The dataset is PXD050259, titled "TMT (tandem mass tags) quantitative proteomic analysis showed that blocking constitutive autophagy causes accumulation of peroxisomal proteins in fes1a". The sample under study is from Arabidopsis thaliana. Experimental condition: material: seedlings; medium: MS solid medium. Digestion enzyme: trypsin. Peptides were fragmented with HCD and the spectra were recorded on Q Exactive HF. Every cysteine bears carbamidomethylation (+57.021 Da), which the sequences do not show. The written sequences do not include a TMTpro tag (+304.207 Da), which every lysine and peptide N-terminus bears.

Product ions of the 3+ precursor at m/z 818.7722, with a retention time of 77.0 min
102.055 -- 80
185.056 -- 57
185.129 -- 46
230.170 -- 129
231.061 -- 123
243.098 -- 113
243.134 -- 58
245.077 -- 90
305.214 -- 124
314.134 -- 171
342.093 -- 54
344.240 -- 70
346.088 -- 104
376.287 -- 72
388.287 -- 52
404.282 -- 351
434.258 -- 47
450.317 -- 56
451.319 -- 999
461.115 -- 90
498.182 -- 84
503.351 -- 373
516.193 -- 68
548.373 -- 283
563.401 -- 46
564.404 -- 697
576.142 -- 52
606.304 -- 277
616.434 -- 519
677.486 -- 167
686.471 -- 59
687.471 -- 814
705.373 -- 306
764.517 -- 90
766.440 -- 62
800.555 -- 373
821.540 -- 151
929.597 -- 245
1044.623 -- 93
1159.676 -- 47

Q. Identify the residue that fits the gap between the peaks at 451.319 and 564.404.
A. Spacing 113.085 -> leucine or isoleucine (L/I), residue mass 113.084.

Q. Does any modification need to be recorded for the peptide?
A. Negative.

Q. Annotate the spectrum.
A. 451.319 [y1 +K]; 564.404 [y2 +I]; 677.486 [y3 +L]; 764.517 [y4 +S]; 821.540 [y5 +G]; 404.282 [b1 +V]; 503.351 [b2 +V]; 616.434 [b3 +L]; 687.471 [b4 +A]; 800.555 [b5 +L]; 929.597 [b6 +E]; 1044.623 [b7 +D]; 376.287 [a1]; 185.129 [int(LA)]; 231.061 [int(DD)]; 243.134 [int(LE)]; 245.077 [int(ED)]; 346.088 [int(DDD)]; 461.115 [int(DDDD)]; 102.055 [Imm-E]; 305.214 [intact tag]

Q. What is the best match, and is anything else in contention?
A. VVLALEDDDDDEGSLIK
Confidence: firm, 99%
Also possible: n/a